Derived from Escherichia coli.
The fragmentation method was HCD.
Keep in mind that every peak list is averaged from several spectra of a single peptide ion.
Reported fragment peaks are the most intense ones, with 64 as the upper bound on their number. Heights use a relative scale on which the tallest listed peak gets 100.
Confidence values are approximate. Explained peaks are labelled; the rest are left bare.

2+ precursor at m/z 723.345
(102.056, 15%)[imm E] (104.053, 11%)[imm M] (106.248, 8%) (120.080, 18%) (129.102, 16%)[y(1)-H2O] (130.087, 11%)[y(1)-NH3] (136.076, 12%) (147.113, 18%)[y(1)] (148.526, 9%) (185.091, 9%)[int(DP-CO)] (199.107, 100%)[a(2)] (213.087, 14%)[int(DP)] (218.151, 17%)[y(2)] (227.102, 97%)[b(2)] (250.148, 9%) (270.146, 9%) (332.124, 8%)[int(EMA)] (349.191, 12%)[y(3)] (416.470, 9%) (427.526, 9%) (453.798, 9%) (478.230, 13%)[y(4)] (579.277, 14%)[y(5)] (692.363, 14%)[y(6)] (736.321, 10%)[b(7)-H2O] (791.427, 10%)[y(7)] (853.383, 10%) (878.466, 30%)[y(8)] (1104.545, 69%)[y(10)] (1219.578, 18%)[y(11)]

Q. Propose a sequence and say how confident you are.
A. PEDPESVLTEMAK
Est. probability: 99%
Also possible: none found